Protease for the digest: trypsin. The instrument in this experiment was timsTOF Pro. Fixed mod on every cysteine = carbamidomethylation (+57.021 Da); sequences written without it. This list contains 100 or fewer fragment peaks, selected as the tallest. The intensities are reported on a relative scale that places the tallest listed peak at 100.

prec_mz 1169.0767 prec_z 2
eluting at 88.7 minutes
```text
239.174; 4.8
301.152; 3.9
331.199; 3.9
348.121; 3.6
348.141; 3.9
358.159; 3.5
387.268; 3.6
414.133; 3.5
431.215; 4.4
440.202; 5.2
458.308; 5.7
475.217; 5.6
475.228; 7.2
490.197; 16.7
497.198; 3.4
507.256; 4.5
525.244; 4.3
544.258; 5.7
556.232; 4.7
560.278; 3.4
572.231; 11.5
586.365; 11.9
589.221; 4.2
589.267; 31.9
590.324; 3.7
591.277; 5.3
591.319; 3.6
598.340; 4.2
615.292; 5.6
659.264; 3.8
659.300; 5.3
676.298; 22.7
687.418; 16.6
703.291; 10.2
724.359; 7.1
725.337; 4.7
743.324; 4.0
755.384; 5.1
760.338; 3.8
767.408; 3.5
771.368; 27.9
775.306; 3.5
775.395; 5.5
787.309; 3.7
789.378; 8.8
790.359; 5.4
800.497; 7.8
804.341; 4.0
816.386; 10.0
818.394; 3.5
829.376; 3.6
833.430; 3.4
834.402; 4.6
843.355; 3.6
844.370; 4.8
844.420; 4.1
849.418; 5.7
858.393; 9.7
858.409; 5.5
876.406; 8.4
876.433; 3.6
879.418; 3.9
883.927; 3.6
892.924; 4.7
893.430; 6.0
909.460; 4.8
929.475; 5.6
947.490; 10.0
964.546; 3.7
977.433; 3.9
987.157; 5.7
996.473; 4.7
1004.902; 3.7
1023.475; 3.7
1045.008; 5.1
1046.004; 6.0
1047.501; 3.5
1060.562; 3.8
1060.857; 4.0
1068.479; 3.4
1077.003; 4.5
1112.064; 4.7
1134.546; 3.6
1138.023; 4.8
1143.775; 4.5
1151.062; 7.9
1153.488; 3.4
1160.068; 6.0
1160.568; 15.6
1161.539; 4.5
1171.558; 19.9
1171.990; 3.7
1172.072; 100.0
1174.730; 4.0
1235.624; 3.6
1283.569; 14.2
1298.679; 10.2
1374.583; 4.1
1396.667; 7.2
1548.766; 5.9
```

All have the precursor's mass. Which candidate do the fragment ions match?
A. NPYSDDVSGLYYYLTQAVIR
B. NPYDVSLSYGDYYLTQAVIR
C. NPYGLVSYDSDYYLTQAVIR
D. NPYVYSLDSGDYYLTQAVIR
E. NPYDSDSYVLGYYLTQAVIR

Option B. The b and y ions that match come to 7 for A, 14 for B, 7 for C, 8 for D and 8 for E.

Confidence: 0.99
Ions assigned: [(301.152, "int TQA"), (387.268, "y3"), (458.308, "y4"), (475.217, "int PYDV"), (490.197, "b4"), (572.231, "b5-NH3"), (586.365, "y5"), (589.267, "b5"), (659.264, "b6-NH3"), (676.298, "b6"), (687.418, "y6"), (771.368, "b7-H2O"), (789.378, "b7"), (800.497, "y7"), (858.393, "b8-H2O"), (876.406, "b8"), (1112.064, "y19++"), (1160.068, "prec-H2O++"), (1160.568, "prec-NH3++"), (1298.679, "y11"), (1374.583, "b12"), (1548.766, "y13")]